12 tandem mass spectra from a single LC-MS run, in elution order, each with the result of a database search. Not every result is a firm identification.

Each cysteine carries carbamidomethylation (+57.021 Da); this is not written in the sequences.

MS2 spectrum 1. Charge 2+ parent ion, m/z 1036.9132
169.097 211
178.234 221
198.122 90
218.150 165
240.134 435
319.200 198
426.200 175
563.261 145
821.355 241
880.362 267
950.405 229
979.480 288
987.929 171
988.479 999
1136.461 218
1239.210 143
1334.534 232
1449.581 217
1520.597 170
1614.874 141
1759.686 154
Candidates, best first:
- SKPAAADS(+79.97)EGEEEEEDTAK (good, 90%)
- S(+79.97)KPAAADSEGEEEEEDTAK (speculative, 5%)
PTMs: phosphorylation on S8 | Theoretical neutral mass: 2071.8107 Da | Mass error: +0.6 ppm | Protein match: ATP-binding cassette sub-family F member 1 (Abcf1, Q6P542) | Taxon: Mus musculus
Fragment matches, taking the likeliest candidate:
int PA	169.097
b2-H2O	198.122
y2	218.150
int PAA	240.134
y3	319.200
int PAAAD	426.200
y5	563.261
y7	821.355
y17-H3PO4²⁺	880.362
y8	950.405
prec-H3PO4²⁺	987.929
y10	1136.461
y12-H3PO4	1334.534
y14-H3PO4	1520.597
y17-H3PO4	1759.686

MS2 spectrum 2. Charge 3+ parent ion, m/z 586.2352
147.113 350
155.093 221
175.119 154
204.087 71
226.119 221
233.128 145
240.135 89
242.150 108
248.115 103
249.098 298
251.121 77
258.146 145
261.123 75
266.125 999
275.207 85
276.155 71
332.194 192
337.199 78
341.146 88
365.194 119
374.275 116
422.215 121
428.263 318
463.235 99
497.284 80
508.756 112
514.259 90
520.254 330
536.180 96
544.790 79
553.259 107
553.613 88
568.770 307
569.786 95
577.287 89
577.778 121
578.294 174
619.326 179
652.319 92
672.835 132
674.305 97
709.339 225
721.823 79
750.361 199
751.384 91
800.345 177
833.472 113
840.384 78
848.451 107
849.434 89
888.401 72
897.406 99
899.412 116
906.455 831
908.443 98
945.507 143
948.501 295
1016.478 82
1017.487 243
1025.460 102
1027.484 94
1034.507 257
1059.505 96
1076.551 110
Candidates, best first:
- MVYHS(+79.97)PPGGECASER (tentative, 40%)
- MVYHSPPGGECAS(+79.97)ER (speculative, 15%)
- MVY(+79.97)HSPPGGECASER (speculative, 5%)
Fragment matches, taking the likeliest candidate:
y1	175.119
b4²⁺	266.125

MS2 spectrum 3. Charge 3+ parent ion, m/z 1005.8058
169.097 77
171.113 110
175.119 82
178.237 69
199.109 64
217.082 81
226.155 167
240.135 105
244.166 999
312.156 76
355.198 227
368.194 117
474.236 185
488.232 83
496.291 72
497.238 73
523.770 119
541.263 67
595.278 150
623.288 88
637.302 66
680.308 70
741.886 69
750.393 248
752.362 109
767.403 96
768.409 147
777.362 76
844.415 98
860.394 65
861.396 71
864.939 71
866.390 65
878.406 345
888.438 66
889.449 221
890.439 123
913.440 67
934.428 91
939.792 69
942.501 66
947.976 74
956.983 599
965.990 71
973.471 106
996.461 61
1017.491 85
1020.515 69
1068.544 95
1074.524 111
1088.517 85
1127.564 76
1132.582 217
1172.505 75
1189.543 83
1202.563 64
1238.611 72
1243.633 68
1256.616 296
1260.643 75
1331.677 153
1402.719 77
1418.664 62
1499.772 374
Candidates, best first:
- TPGPPSSQGS(+79.97)PVDTQPAAQKDSSQTLEPK (fair, 75%)
Fragment matches:
int PA	169.097
a2	171.113
b2	199.109
int DT	217.082
y2-H2O	226.155
int PAA	240.135
y2	244.166
int PVD	312.156
y3-H2O	355.198
int QPAA	368.194
int PAAQK	496.291
int PPSSQ	497.238
int PVDTQ	541.263
y14-NH3²⁺	741.886
y14²⁺	750.393
b8	752.362
y16²⁺	864.939
b10-H3PO4	878.406
y8	889.449
y17-H2O²⁺	913.440
y19²⁺	1020.515
b12-H3PO4	1074.524
y10	1132.582
b12	1172.505
b13-H3PO4	1189.543
y11-NH3	1243.633
y11	1260.643
y12	1331.677
y13	1402.719
b15-H3PO4	1418.664
y14	1499.772

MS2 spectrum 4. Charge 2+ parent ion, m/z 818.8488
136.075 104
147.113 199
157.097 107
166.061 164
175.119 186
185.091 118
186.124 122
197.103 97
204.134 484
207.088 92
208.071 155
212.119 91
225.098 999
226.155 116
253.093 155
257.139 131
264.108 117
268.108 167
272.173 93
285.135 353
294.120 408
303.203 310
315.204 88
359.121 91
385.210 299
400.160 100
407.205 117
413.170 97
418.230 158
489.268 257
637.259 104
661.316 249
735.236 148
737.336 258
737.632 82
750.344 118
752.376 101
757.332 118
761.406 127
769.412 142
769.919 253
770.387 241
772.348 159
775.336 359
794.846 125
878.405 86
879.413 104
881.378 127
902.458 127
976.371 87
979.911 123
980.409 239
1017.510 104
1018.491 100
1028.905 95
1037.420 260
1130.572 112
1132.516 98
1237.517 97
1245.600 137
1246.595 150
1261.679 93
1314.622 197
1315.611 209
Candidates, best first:
- SHS(+79.97)LDDLQGDADVGK (firm, 99%)
PTMs: phosphorylation on S3 | Theoretical neutral mass: 1635.6778 Da | Mass error: +3.2 ppm | Protein match: SAM and SH3 domain-containing protein 1 (Sash1, P59808) | Taxon: Mus musculus
Fragment matches:
y1	147.113
int VG	157.097
y2-H2O	186.124
a2	197.103
y2	204.134
b2-H2O	207.088
b2	225.098
b3-H3PO4	294.120
y3	303.203
int GDAD	359.121
b4-H3PO4	407.205
y4	418.230
y5	489.268
b6-H3PO4	637.259
y7	661.316
b6	735.236
b7-H3PO4	750.344
y8-NH3	772.348
y14²⁺	775.336
b8-H3PO4	878.405
y9	902.458
b8	976.371
y11	1132.516
y12	1245.600
y12 13C	1246.595
y13-H3PO4	1314.622

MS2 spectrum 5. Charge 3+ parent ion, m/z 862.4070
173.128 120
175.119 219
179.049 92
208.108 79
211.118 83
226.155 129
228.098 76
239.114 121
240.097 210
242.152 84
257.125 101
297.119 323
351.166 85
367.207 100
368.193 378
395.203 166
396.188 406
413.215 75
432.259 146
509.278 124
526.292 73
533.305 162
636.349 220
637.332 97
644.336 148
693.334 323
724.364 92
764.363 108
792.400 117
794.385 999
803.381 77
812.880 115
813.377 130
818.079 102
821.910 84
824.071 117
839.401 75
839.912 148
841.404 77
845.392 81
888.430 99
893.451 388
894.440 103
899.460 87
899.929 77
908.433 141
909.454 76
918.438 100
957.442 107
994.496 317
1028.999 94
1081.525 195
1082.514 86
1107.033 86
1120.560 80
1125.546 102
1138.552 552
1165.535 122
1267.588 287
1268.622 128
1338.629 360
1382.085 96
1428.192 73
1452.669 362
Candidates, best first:
- QQGVLQSS(+79.97)PKNAEGSTVTCTGSIR (good, 95%)
PTMs: phosphorylation on S8 | Theoretical neutral mass: 2584.1952 Da | Mass error: +1.5 ppm | Protein match: Phospholipid phosphatase-related protein type 4 (Plppr4, Q7TME0) | Taxon: Mus musculus
Fragment matches:
y1	175.119
int PK	226.155
b2-H2O	239.114
b2-NH3	240.097
int LQ	242.152
b2	257.125
b3-NH3	297.119
b4-H2O	395.203
b4-NH3	396.188
b4	413.215
y4	432.259
b5-NH3	509.278
b5	526.292
y5	533.305
b6-H2O	636.349
b6-NH3	637.332
y6	693.334
b7-NH3	724.364
y7	794.385
y16²⁺	839.401
y8	893.451
y18-H2O²⁺	957.442
y9	994.496
y10	1081.525
y11-H2O	1120.560
y11	1138.552
y12	1267.588
y13	1338.629
y14	1452.669

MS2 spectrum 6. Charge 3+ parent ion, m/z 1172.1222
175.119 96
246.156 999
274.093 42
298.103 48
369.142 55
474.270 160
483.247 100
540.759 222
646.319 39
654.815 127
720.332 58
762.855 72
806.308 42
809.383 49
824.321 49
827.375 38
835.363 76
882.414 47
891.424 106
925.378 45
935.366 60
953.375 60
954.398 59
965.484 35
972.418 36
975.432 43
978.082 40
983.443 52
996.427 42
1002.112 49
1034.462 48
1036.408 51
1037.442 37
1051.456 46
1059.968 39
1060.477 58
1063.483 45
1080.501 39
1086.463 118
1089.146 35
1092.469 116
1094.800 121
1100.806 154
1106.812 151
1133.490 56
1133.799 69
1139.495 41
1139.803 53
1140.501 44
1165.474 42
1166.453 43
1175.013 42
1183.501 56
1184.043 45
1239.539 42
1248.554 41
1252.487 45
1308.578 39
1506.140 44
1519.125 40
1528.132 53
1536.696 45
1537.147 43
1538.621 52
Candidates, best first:
- EGEAAGGDHETES(+79.97)TS(+79.97)DKETDIDDRYGDLDAR (tentative, 55%)
- EGEAAGGDHETEST(+79.97)S(+79.97)DKETDIDDRYGDLDAR (speculative, 30%)
- EGEAAGGDHET(+79.97)ESTS(+79.97)DKETDIDDRYGDLDAR (speculative, 10%)
Protein match: Phosphatidate cytidylyltransferase 1 (Cds1, P98191) | Taxon: Mus musculus
Fragment matches, taking the likeliest candidate:
y1	175.119
y2	246.156
b3-H2O	298.103
b4-H2O	369.142
y4	474.270
y8²⁺	483.247
y9²⁺	540.759
y6	646.319
y11²⁺	654.815
y13²⁺	762.855
b9-H2O	806.308
y7	809.383
b9	824.321
y14²⁺	827.375
y15-H2O²⁺	882.414
y15²⁺	891.424
b10	953.375
y8	965.484
y17-H3PO4²⁺	983.443
b11-H2O	1036.408
y9-NH3	1063.483
y9	1080.501
y19²⁺	1166.453
b13-H3PO4	1252.487

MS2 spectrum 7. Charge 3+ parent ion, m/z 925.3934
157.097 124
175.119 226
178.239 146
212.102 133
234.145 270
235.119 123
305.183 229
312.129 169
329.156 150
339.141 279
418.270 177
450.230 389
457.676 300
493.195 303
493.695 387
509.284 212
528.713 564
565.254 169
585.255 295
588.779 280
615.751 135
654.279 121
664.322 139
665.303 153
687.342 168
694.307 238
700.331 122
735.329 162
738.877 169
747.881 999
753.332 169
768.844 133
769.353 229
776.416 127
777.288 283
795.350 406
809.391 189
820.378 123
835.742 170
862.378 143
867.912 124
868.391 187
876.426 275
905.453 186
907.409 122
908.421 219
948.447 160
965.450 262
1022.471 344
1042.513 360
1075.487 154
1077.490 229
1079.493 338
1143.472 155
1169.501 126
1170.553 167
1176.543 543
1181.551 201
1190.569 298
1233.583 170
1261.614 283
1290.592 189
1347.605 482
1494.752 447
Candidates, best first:
- SLSCHS(+79.97)VGSMDSVGGGPGGGLTEDSSTR (speculative, 35%)
- S(+79.97)LSCHSVGSMDSVGGGPGGGLTEDSSTR (speculative, 25%)
- SLS(+79.97)CHSVGSMDSVGGGPGGGLTEDSSTR (speculative, 10%)
- SLSCHSVGS(+79.97)MDSVGGGPGGGLTEDSSTR (speculative, 10%)
Protein match: Neuronal tyrosine-phosphorylated phosphoinositide-3-kinase adapter 1 (Nyap1, Q6PFX7) | Taxon: Mus musculus
Fragment matches, taking the likeliest candidate:
y1	175.119
int GGP	212.102
y6-NH3²⁺	339.141
y4	450.230
y5	565.254
b5	585.255
y12²⁺	588.779
b12-H3PO4²⁺	615.751
b6-H3PO4	654.279
y15-H2O²⁺	665.303
y6	694.307
b7-H3PO4	753.332
y7	795.350
y8	908.421
y9	965.450
y10	1022.471
y11	1079.493
b11-H3PO4	1143.472
y12	1176.543
y13	1233.583
y14	1290.592
y15	1347.605

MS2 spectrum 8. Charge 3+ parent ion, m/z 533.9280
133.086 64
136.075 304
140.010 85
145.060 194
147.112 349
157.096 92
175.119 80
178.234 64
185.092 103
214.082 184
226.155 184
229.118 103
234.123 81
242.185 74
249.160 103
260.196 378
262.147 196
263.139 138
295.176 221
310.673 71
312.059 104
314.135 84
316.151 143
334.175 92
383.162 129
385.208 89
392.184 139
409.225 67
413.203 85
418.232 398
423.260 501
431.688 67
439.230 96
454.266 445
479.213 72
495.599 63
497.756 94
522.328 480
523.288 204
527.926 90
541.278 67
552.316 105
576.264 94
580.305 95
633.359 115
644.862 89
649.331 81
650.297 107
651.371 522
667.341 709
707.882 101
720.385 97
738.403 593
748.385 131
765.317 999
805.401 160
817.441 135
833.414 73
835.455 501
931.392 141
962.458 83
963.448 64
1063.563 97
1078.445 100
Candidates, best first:
- SGS(+79.97)PKLDPSEVYLK (good, 95%)
PTMs: phosphorylation on S3 | Theoretical neutral mass: 1598.7593 Da | Mass error: +1.8 ppm | Protein match: Membrane-associated guanylate kinase, WW and PDZ domain-containing protein 3 (Magi3, Q9EQJ9) | Taxon: Mus musculus
Fragment matches:
immonium Y	136.075
b2	145.060
y1	147.112
int PS-CO	157.096
int PS	185.092
b3-H3PO4	214.082
int PK	226.155
int LD	229.118
y2-H2O	242.185
y2	260.196
int VY	263.139
b3	312.059
int PSE	314.135
int SEV	316.151
b7-H3PO4²⁺	334.175
b7²⁺	383.162
int EVY	392.184
y7-H2O²⁺	409.225
int LDPS	413.203
y7²⁺	418.232
y3	423.260
b8²⁺	431.688
b5-H3PO4	439.230
int PKLD	454.266
int SEVY	479.213
y4	522.328
prec-H2O³⁺	527.926
b6-H3PO4	552.316
int PSEVY	576.264
y5-H2O	633.359
y11²⁺	644.862
b6	650.297
y5	651.371
b7-H3PO4	667.341
y13-H3PO4²⁺	707.882
y6-H2O	720.385
y6	738.403
b7	765.317
y7-H2O	817.441
y7	835.455
b9-H2O	931.392
y9	1063.563
b10	1078.445

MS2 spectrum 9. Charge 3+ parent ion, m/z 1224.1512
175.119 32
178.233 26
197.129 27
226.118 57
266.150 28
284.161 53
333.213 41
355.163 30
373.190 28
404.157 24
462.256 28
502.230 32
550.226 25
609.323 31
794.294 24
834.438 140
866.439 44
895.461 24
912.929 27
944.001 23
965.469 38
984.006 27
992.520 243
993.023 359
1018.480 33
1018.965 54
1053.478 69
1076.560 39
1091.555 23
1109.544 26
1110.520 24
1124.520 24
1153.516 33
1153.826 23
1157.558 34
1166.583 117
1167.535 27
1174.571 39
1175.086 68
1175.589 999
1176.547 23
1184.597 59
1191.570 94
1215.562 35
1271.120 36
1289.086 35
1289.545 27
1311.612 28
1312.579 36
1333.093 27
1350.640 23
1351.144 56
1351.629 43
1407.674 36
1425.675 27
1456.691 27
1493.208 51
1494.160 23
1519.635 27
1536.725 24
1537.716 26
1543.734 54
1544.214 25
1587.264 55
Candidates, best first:
- GPS(+79.97)SQEDESGGLEDS(+79.97)PDRGACSTPEMPQFESVK (speculative, 10%)
- GPSS(+79.97)QEDESGGLEDS(+79.97)PDRGACSTPEMPQFESVK (speculative, 10%)
- GPS(+79.97)SQEDESGGLEDSPDRGACST(+79.97)PEMPQFESVK (speculative, 5%)
- GPSS(+79.97)QEDESGGLEDSPDRGACST(+79.97)PEMPQFESVK (speculative, 5%)
Fragment matches, taking the likeliest candidate:
y3	333.213
y4	462.256
y5	609.323
y7	834.438
y8	965.469
y10	1191.570

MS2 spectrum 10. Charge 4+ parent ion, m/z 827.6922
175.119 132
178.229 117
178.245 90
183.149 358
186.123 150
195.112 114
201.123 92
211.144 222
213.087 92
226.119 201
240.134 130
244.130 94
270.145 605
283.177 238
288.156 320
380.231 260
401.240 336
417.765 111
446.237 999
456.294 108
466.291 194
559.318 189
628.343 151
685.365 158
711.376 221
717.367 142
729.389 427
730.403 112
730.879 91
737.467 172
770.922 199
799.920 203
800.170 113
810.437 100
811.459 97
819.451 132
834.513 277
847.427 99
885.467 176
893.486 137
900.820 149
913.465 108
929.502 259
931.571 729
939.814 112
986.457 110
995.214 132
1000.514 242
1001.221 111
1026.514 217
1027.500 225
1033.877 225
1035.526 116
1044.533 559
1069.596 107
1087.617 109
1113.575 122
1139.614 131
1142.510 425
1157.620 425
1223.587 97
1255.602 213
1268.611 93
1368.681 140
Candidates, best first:
- LPPGKPGVGDVSRPFSPPIHSSS(+79.97)PPPIAPLAR (tentative, 55%)
- LPPGKPGVGDVSRPFSPPIHSS(+79.97)SPPPIAPLAR (speculative, 15%)
- LPPGKPGVGDVSRPFSPPIHS(+79.97)SSPPPIAPLAR (speculative, 10%)
Protein match: SH3-containing GRB2-like protein 3-interacting protein 1 (Sgip1, Q8VD37) | Taxon: Mus musculus
Fragment matches, taking the likeliest candidate:
y1	175.119
a2	183.149
b2	211.144
int PGK	283.177
int PPGK	380.231
y8²⁺	417.765
y4	456.294
y9²⁺	466.291
y7	737.467
y8	834.513
b18²⁺	893.486
y9	931.571
y11-H3PO4	1087.617
y12-NH3	1255.602

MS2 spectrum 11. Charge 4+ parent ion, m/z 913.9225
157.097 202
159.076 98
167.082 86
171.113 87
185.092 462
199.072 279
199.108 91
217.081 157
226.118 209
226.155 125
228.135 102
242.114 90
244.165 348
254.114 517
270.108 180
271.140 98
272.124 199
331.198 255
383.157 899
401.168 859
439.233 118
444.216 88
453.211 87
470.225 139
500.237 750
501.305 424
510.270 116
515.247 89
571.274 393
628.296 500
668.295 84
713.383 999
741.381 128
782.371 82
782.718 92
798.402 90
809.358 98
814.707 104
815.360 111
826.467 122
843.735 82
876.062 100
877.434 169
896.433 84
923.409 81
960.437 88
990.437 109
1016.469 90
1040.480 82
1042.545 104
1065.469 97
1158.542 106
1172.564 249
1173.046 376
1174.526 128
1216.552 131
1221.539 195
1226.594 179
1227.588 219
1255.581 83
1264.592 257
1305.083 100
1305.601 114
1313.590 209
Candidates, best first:
- (+42.01)-AASEVAGLGAGTPSPSESSALCASKS(+79.97)DESLPDGLSPK (speculative, 35%)
- (+42.01)-AASEVAGLGAGTPSPSESS(+79.97)ALCASKSDESLPDGLSPK (speculative, 15%)
- (+42.01)-AASEVAGLGAGTPSPSES(+79.97)SALCASKSDESLPDGLSPK (speculative, 15%)
- (+42.01)-AASEVAGLGAGTPSPS(+79.97)ESSALCASKSDESLPDGLSPK (speculative, 10%)
Fragment matches, taking the likeliest candidate:
a2	157.097
int AS	159.076
b2-H2O	167.082
int VA	171.113
b2	185.092
int SE-H2O	199.072
int TP	199.108
int SE	217.081
y2-H2O	226.155
int VAG	228.135
y2	244.165
b3-H2O	254.114
int PDG	270.108
b3	272.124
y3	331.198
b4-H2O	383.157
b4	401.168
int PDGLS	470.225
b5	500.237
y5	501.305
b6	571.274
b7	628.296
y7	713.383
b8	741.381
b9	798.402
y23³⁺	814.707
y8	826.467
y25³⁺	876.062
y10	1042.545
y23-H3PO4²⁺	1172.564
y23²⁺	1221.539
y12-H3PO4	1226.594
y12-H3PO4 13C	1227.588
y25-H3PO4²⁺	1264.592
y25-NH3²⁺	1305.083
y25²⁺	1313.590

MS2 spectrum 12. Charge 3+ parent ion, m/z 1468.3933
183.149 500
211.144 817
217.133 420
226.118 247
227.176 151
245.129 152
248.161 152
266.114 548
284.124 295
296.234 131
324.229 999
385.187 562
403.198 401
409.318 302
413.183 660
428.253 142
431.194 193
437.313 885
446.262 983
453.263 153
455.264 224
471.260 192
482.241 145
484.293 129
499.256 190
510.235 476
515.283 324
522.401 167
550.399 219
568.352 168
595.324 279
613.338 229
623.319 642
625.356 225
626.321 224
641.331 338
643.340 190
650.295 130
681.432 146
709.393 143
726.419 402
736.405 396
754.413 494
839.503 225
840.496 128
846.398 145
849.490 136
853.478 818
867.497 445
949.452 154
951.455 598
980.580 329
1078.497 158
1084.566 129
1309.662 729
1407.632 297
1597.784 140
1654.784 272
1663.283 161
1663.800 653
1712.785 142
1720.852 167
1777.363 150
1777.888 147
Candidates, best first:
- EGPFPLILLPQFGGYWIEGTNHEISSLPETEPLQS(+79.97)PTTK (good, 90%)
PTMs: phosphorylation on S35 | Theoretical neutral mass: 4402.1450 Da | Mass error: +3.0 ppm | Protein match: Rap1 GTPase-activating protein 1 (Rap1gap, A2ALS5) | Taxon: Mus musculus
Fragment matches:
int PL-CO	183.149
int PL	211.144
int PF-CO	217.133
int PQ	226.118
int LI	227.176
int PF	245.129
y2	248.161
b3-H2O	266.114
b3	284.124
int PLI	324.229
a4	403.198
b4-H2O	413.183
y4-H2O	428.253
b4	431.194
int PLIL	437.313
y4	446.262
int PFPL	455.264
b5-H2O	510.235
y5-H3PO4	515.283
int PLILL	550.399
int PFPLI	568.352
a6	613.338
b6-H2O	623.319
b6	641.331
y6-H3PO4	643.340
int PQFGGY	650.295
int PFPLIL	681.432
a7	726.419
b7-H2O	736.405
b7	754.413
a8	839.503
b8-H2O	849.490
y8-H3PO4	853.478
b8	867.497
y8	951.455
b9	980.580
y12-H3PO4	1309.662
y12	1407.632

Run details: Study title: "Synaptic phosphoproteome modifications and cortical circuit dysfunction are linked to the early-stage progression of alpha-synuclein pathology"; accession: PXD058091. Sample: Mus musculus. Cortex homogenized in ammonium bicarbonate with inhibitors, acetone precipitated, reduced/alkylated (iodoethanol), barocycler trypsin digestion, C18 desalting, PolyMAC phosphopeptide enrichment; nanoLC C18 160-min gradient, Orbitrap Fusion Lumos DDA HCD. Sample conditions: strain: C57; material: sensorimotor cortex homogenate; treatment: alpha-synuclein preformed fibrils; time: 3 months post-injection; extract: phosphopeptide enrichment (PolyMAC). The digest was prepared with trypsin. The instrument was Orbitrap Fusion Lumos, and the fragmentation method was HCD.